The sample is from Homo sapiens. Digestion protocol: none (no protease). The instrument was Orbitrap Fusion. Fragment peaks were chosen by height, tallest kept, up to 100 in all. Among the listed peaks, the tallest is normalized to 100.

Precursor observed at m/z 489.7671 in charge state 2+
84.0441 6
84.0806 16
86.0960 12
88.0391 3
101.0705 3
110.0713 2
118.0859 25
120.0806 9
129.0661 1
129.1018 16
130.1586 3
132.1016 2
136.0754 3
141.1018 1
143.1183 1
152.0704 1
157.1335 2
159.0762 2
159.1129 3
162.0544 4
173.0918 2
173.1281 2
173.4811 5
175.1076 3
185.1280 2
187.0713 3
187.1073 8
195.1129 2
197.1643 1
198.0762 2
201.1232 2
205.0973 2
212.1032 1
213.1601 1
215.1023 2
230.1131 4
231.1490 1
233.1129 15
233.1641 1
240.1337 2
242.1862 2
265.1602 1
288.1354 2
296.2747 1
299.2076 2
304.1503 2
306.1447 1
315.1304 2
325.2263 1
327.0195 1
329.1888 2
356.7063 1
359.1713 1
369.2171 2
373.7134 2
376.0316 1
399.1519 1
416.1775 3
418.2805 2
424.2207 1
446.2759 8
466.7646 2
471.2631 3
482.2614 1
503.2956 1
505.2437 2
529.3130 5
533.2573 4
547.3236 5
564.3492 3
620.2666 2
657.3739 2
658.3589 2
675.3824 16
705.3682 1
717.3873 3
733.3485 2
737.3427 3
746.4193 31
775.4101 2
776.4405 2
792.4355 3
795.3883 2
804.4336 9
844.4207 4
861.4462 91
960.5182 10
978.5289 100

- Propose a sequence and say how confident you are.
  {"KLGFTQADV": "99%"}

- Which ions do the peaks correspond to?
  y1 +V 118.0859 | y2 +D 233.1129 | y3 +A 304.1503 | y5 +TQ 533.2573 | y7 +GF 737.3427 | b2 +KL 242.1862 | b3 +G 299.2076 | b4 +F 446.2759 | b5 +T 547.3236 | b6 +Q 675.3824 | b7 +A 746.4193 | b7²⁺ 373.7134 | b8 +D 861.4462 | y2-H2O 215.1023 | b5-H2O 529.3130 | b5-H2O²⁺ 265.1602 | b6-H2O 657.3739 | b6-NH3 658.3589 | b6-H2O²⁺ 329.1888 | b8-NH3 844.4207 | a4 418.2805 | precursor 978.5289 | internal AD-CO 159.0762 | internal AD 187.0713 | internal GF 205.0973 | internal TQ-H2O 212.1032 | internal TQ 230.1131 | internal GFT-H2O 288.1354 | internal GFT 306.1447 | internal QAD 315.1304 | internal TQAD 416.1775 | imm. Q-NH3 84.0441 | imm. K-NH3 84.0806 | imm. L/I 86.0960 | imm. D 88.0391 | imm. Q 101.0705 | imm. F 120.0806

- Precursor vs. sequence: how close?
  The calculated value is m/z 489.7664, and the resulting error is +1.5 ppm.